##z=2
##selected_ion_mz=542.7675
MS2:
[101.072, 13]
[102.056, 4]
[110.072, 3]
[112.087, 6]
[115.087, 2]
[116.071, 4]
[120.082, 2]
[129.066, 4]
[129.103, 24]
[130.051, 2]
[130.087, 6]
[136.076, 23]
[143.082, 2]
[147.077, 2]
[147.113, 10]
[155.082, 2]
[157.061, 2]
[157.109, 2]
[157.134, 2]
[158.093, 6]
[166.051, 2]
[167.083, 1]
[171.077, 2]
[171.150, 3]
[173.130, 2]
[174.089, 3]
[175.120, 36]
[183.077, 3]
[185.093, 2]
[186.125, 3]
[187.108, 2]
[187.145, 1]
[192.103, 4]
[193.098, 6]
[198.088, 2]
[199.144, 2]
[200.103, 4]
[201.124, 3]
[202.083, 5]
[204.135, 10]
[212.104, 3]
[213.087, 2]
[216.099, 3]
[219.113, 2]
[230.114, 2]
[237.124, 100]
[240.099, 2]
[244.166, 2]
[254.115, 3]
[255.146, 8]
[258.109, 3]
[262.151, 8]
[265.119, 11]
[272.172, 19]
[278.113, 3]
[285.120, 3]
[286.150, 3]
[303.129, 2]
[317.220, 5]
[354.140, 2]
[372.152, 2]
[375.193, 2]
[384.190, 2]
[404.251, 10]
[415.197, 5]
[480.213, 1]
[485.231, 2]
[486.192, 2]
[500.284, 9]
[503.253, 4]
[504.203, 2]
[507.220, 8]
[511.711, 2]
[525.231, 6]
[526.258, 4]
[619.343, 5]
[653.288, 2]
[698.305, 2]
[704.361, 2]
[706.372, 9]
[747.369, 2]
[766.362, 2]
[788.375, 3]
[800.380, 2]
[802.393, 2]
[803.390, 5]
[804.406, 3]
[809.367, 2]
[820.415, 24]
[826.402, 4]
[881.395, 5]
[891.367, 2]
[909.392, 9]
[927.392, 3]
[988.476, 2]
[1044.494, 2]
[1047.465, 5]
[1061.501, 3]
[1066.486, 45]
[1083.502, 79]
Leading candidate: TYNSSQSIGK - 99%
Cleavages seen: 7 of 9
Organism: Homo sapiens
Neutral mass: 1083.520 Da
Peaks accounted for: 101.072 imm Q | 129.103 y1-H2O | 130.087 y1-NH3 | 136.076 imm Y | 147.113 y1 | 186.125 y2-H2O | 187.108 y2-NH3 | 204.135 y2 | 237.124 a2 | 265.119 b2 | 285.120 SSQ-H2O internal | 303.129 SSQ internal | 317.220 y3 | 404.251 y4 | 619.343 y6 | 706.372 y7 | 803.390 y8-NH3 | 820.415 y8 | 881.395 b8

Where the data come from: The sample was taken from Homo sapiens. The study maps chromatin-bound STAG1 (SA1) interaction partners in HCT116 cells with and without acute auxin-induced RAD21 (cohesin) degradation. SA1 immunoprecipitations from untreated, auxin-treated, control siRNA and SA1 siRNA cells, plus IgG mock pulldowns, were compared by label-free quantification in three biological replicates. Digestion: trypsin. The spectra were recorded on Q Exactive. Fragments with a clear isotope pattern were recalculated as singly charged ions.